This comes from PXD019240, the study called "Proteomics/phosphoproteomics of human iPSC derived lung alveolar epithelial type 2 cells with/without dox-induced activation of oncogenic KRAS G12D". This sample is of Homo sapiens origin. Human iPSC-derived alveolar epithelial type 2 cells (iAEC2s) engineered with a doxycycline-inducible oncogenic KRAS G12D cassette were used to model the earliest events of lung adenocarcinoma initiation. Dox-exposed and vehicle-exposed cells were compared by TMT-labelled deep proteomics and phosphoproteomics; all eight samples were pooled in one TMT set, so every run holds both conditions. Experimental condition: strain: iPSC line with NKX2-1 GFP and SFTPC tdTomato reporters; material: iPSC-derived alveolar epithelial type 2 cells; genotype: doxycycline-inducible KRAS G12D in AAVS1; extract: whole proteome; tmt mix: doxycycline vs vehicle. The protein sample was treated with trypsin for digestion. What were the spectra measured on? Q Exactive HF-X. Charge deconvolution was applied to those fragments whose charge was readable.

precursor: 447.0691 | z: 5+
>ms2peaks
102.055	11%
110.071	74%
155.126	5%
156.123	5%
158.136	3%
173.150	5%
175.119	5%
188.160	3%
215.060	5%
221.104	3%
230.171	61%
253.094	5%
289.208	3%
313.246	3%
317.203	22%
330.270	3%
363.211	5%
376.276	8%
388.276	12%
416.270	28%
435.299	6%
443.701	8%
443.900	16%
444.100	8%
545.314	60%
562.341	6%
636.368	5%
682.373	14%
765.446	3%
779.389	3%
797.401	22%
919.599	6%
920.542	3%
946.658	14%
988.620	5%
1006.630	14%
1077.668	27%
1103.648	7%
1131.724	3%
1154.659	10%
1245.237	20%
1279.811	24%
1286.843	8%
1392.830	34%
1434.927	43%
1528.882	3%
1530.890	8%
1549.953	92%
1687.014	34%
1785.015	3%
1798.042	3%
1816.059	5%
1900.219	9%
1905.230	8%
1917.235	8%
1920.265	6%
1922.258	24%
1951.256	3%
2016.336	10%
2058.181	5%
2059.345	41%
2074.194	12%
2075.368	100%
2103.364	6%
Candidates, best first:
#1 (+229.16)-SVEHDK(+229.16)ASK(+229.16)DAK(+229.16), 99%
Formula: C86[13C]16H171N21[15N]4O29; Matched intensity: 56%; Backbone bonds with an ion: 11 of 11; Protein match: 26S proteasome non-ATPase regulatory subunit 5 (PSMD5, Q16401); Taxon: Homo sapiens
Annotation:
102.055,imm E
110.071,imm H
230.171,cleaved tag
253.094,HD internal
289.208,a1+
317.203,b1+
376.276,y1+
388.276,a2+
416.270,b2+
545.314,b3+
562.341,y3+
682.373,b4+
779.389,b5-H2O+
797.401,b5+
919.599,y4+
988.620,y5-H2O+
1006.630,y5+
1077.668,y6+
1154.659,b6+
1434.927,y7+
1549.953,y8+
1687.014,y9+
1785.015,b10+
1798.042,y10-H2O+
1816.059,y10+